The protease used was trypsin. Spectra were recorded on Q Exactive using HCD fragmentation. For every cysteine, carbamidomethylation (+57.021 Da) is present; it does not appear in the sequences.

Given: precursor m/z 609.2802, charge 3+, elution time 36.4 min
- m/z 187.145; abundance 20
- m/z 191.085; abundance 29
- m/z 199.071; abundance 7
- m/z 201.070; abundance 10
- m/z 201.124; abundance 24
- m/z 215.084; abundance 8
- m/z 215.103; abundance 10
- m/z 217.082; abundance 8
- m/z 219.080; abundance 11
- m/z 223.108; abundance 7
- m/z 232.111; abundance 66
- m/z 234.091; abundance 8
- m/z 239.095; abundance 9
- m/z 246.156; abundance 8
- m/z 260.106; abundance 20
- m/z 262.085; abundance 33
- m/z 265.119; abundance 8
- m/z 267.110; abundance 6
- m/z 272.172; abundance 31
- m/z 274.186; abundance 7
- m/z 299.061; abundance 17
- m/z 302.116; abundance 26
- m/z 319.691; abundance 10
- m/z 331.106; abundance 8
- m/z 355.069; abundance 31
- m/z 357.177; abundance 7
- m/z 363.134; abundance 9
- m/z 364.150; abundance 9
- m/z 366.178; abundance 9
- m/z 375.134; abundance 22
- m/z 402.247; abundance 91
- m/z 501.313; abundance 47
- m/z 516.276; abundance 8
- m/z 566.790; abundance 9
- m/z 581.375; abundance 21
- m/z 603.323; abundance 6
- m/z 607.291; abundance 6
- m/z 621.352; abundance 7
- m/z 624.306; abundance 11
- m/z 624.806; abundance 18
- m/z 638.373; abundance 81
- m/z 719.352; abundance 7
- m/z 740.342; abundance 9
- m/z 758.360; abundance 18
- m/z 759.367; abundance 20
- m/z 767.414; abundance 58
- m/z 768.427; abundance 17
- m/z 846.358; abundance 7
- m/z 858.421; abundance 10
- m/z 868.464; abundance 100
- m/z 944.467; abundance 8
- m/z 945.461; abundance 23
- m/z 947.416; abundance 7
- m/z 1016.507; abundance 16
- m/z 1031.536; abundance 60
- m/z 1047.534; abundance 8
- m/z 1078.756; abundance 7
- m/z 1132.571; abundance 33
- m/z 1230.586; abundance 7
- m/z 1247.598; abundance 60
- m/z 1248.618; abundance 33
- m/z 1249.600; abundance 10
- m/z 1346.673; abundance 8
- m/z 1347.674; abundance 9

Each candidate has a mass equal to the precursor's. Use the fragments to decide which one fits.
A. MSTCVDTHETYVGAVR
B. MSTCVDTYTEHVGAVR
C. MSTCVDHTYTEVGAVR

Answer: B

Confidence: 0.99
Assigned peaks: 191.085 a2, 199.071 DT-H2O internal, 201.070 b2-H2O, 215.103 VD internal, 217.082 DT internal, 219.080 b2, 232.111 CV-CO internal, 234.091 TC-CO internal, 260.106 CV internal, 262.085 TC internal, 265.119 TY internal, 267.110 EH internal, 274.186 y2, 302.116 b3-H2O, 319.691 y6 2+, 366.178 EHV internal, 375.134 CVD internal, 402.247 y4, 501.313 y5, 516.276 y9 2+, 566.790 y10 2+, 621.352 y6-NH3, 624.306 y11 2+, 638.373 y6, 767.414 y7, 868.464 y8, 1031.536 y9, 1132.571 y10, 1230.586 y11-NH3, 1247.598 y11, 1346.673 y12, 1347.674 y12 M+1